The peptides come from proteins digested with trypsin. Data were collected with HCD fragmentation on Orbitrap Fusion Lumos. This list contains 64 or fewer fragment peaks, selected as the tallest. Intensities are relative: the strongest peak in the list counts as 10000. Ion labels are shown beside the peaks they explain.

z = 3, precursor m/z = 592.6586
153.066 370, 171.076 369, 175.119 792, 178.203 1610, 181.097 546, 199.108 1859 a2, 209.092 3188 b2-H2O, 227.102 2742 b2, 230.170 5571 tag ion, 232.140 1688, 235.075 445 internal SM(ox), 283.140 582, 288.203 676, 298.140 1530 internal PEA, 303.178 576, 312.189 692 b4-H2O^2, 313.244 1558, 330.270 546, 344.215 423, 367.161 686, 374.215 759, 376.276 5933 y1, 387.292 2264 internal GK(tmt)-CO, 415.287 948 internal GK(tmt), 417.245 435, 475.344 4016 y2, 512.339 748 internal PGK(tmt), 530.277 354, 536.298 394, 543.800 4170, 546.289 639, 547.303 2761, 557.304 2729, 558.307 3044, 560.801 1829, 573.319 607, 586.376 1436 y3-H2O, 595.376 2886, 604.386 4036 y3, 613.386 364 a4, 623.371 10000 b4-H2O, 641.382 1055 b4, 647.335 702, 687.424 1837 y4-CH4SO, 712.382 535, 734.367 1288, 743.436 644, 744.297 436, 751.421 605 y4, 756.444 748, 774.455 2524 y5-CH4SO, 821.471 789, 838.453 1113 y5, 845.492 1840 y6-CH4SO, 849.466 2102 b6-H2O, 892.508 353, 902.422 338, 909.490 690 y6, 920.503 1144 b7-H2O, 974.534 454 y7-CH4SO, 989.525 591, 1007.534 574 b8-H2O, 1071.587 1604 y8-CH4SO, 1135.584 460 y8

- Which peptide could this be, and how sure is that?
  EPGK(tmt)PEASM(ox)EVK(tmt)
Match probability: 99%
Could also be: none

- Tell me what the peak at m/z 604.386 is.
  It is y3 at m/z 604.386: the last 3 residues (EVK), charge 1+.

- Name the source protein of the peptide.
  Inter-alpha-trypsin inhibitor heavy chain H2 (Itih2, Q61703), residues 879 to 890.

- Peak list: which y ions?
  y1, y2, y3, y4, y5, y6 and y8.